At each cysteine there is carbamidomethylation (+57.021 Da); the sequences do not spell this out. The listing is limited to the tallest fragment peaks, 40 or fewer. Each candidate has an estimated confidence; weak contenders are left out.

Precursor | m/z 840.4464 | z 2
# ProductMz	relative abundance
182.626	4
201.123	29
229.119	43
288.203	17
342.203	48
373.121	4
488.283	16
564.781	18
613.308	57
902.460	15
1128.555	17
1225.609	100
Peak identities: 288.203 y2 +LR, 488.283 y4 +AE, 902.460 y8, 1128.555 y10 +PE, 564.781 y10^2, 1225.609 y11 +P, 613.308 y11^2, 229.119 b2 +DI, 342.203 b3 +L, 201.123 a2
ID: DILIPPEGELDAELR, probability 99%
Molecular formula: C74H122N18O26; Precursor mass error: +0.3 ppm; Intensity explained: 98%; Cleavages seen: 7 of 14; Order not fixed by the main ion series: D1-I2, P6-E7, G8-D11, A12-E13, L14-R15

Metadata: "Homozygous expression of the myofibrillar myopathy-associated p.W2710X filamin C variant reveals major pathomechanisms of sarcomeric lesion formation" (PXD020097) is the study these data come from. The specimen is from Mus musculus. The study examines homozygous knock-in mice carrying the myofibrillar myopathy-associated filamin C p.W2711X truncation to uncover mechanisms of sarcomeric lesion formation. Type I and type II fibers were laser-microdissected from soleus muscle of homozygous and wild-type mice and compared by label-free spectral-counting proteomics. The sample: material: soleus muscle fiber sarcoplasm, laser-microdissected; extract: tryptic digest. Proteins were digested with trypsin. Measurements were performed with Q Exactive as the instrument.